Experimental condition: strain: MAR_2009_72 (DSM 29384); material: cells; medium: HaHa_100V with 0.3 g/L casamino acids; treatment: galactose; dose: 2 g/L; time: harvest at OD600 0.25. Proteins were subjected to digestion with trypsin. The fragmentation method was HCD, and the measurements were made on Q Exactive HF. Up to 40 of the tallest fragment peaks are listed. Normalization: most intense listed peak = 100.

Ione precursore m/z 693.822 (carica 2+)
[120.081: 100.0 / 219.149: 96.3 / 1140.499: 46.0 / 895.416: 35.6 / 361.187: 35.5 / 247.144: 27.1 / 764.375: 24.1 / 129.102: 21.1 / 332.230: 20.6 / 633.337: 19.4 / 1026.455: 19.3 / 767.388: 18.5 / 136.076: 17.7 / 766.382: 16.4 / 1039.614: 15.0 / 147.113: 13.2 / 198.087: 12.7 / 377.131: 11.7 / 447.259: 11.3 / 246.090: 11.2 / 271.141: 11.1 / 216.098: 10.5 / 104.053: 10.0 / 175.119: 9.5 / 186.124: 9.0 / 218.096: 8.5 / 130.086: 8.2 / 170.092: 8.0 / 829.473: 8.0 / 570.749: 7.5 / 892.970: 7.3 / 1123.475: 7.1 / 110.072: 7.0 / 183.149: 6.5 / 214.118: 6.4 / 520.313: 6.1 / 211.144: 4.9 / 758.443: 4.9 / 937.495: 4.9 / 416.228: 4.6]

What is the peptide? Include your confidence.
FVNMMMWDGKK [almost certain]

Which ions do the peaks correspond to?
104.053 → Imm-M
120.081 → Imm-F
129.102 → y1-H2O
130.086 → y1-NH3
147.113 → y1
186.124 → int. GK
214.118 → int. VN
218.096 → int. NM-CO
219.149 → a2
246.090 → int. NM
247.144 → b2
332.230 → y3
361.187 → b3
377.131 → int. NMM
447.259 → y4
570.749 → y9++
633.337 → y5
764.375 → y6
895.416 → y7
1026.455 → y8
1123.475 → y9-NH3
1140.499 → y9

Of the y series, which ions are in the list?
y1, y3, y4, y5, y6, y7, y8 and y9.

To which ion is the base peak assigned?
m/z 120.081: Imm-F, the immonium ion of phenylalanine.

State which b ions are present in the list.
b2 and b3.